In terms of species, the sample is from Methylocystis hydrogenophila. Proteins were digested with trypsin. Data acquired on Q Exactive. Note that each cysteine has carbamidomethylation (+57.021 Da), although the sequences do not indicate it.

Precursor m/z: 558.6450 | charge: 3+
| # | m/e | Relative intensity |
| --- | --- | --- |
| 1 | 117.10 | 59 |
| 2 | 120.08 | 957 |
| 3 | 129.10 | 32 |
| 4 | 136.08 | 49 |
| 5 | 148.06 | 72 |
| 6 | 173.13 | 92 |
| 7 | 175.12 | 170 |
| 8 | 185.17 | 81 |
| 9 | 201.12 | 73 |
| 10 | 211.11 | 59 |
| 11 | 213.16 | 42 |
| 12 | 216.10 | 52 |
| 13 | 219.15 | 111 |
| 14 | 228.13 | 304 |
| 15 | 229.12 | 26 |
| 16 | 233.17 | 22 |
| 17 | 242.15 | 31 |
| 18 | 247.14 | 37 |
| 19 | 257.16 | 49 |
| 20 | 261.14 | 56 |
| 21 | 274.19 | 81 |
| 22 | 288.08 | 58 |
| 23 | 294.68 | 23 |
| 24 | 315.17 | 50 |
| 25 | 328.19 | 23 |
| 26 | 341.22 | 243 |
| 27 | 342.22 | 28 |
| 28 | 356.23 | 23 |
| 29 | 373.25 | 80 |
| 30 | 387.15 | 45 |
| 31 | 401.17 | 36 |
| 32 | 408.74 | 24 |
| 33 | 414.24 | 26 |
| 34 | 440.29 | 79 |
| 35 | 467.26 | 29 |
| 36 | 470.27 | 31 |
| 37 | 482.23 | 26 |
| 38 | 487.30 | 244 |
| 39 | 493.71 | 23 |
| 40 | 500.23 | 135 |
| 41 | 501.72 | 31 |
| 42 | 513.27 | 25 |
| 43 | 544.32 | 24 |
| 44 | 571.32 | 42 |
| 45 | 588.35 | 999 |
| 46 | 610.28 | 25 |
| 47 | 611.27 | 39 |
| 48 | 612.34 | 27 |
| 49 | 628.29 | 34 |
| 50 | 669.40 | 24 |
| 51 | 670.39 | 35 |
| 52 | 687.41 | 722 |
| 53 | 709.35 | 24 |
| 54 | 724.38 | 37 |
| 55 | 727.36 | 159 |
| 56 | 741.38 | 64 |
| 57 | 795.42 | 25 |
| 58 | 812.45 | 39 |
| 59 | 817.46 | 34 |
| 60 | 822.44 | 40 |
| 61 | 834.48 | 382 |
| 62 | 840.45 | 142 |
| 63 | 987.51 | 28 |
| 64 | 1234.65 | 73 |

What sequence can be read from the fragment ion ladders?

The precursor m/z of 558.6450 at charge 3+ translates to a neutral mass of 1672.913 Da.

In the y series, reading runs from the C-terminus and begins at water plus a proton (19.018):
y1 175.12: +156.10 = R
y2 274.19: +99.07 = V
y3 373.25: +99.06 = V
y4 487.30: +114.05 = N
y5 588.35: +101.05 = T
y6 687.41: +99.06 = V
y7 834.48: +147.07 = F
y 1234.65: +400.17 = unidentified residues
Remaining mass between the last y ion and MH+: 439.27 = unidentified residues

b ions read from the N-terminal end; the starting point is a proton (1.007):
b2 228.13: +227.12 = a gap (could be A + R, or L/I + N, or Q + V, in either order)
b3 341.22: +113.09 = L/I
b4 440.29: +99.07 = V
b6 612.34: +172.05 = a gap (could be D + G, in either order)
b7 727.36: +115.02 = D
b8 840.45: +113.09 = L/I
b9 987.51: +147.06 = F

What the steps support is [227.12]LV[172.05]DLFVTNVVR; they leave the rest open. L stands for leucine or isoleucine, which have the same mass.

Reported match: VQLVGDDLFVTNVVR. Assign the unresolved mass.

The gap of 227.12 is VQ, calculated 227.127.
The gap of 172.05 is GD, calculated 172.048.
The whole peptide comes to 1672.915 Da, against 1672.913 measured.

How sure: 99%
Peak labels:
- imm F, 120.08
- internal VT-CO, 173.13
- y1, 175.12
- internal LV-CO, 185.17
- internal VT, 201.12
- b2-NH3, 211.11
- internal LV, 213.16
- internal TN, 216.10
- internal FV-CO, 219.15
- b2, 228.13
- internal DL, 229.12
- internal QL, 242.15
- internal FV, 247.14
- y2-NH3, 257.16
- y2, 274.19
- internal GDD, 288.08
- y5^2, 294.68
- internal VTN, 315.17
- b3, 341.22
- y3-NH3, 356.23
- y3, 373.25
- internal VGDD, 387.15
- internal GDDL, 401.17
- y7-H2O^2, 408.74
- internal VTNV, 414.24
- b4, 440.29
- y4-NH3, 470.27
- y4, 487.30
- y5-NH3, 571.32
- y5, 588.35
- b6, 612.34
- y6-H2O, 669.40
- y6-NH3, 670.39
- y6, 687.41
- b7-H2O, 709.35
- b7, 727.36
- a8, 812.45
- y7-NH3, 817.46
- b8-H2O, 822.44
- y7, 834.48
- b8, 840.45
- b9, 987.51
- y11, 1234.65